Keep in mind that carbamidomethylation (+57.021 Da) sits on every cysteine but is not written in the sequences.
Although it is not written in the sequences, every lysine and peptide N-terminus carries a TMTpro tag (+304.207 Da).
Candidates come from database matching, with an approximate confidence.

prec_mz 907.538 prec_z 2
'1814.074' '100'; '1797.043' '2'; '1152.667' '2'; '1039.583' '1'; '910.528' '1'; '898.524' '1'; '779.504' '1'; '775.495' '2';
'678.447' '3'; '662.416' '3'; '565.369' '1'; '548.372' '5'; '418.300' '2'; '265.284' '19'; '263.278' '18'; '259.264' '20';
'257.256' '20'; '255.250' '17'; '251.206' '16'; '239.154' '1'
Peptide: LFLTMEINPK
Estimated probability: 0.90
Modified residues: only the fixed ones; Molecular formula: C72[13C]14H142N14[15N]4O21S; Matched intensity: 52%; Cleavages seen: 8 of 9; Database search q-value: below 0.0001; Order not fixed by the main ion series: P9-K10
Assignments: 1814.074 (prec), 548.372 (y2), 662.416 (y3), 678.447 (b3), 1152.667 (b7), 775.495 (y4), 418.300 (b1), 779.504 (b4), 565.369 (b2), 1039.583 (b6), 898.524 (prec-18(2+)), 910.528 (b5)

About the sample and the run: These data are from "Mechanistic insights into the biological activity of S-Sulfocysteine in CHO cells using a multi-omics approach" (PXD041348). The analysed material came from Cricetulus griseus. Recorded for this sample: run type: fraction series; strain: CHO-K1 GS; material: cells; extract: tryptic peptides, high pH reversed-phase fraction; fraction: fraction 4. Enzyme: trypsin. The experiment used timsTOF Pro as its mass spectrometer.